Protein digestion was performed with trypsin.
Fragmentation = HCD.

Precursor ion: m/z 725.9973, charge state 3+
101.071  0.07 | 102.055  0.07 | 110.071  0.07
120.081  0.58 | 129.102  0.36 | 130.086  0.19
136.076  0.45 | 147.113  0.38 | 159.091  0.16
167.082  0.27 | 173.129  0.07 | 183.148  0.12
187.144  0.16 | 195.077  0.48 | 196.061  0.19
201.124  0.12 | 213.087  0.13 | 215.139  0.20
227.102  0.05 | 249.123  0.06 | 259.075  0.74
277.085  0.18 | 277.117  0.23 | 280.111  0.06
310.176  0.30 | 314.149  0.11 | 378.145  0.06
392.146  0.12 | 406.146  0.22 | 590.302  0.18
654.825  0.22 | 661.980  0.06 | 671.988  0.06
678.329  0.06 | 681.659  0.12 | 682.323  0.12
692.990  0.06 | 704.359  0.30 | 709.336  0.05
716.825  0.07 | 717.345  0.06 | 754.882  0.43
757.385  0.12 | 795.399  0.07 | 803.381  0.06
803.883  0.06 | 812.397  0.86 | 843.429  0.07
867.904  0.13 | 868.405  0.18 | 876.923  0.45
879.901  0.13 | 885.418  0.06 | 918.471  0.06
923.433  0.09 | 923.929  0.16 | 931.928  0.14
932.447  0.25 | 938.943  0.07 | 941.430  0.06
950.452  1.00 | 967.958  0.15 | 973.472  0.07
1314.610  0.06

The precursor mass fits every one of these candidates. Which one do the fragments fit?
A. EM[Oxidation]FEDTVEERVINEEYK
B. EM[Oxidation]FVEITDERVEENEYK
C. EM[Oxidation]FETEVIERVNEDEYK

Answer: A
Totals of matched b and y ions: 10 for A, 5 for B and 6 for C.

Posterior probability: 0.99
Interpreted peaks: 102.055 (a1), 120.081 (immonium F), 129.102 (y1-H2O), 130.086 (y1-NH3), 136.076 (immonium Y), 147.113 (y1), 173.129 (int(TV-CO)), 201.124 (int(TV)), 213.087 (b2-CH4SO), 249.123 (int(FE-CO)), 259.075 (b2-H2O), 277.085 (b2), 277.117 (int(FE)), 310.176 (y2), 392.146 (int(FED)), 406.146 (b3-H2O), 590.302 (y9 2+), 654.825 (y10 2+), 704.359 (y11 2+), 754.882 (y12 2+), 803.883 (y13-NH3 2+), 812.397 (y13 2+), 868.405 (y14-NH3 2+), 876.923 (y14 2+), 950.452 (y15 2+)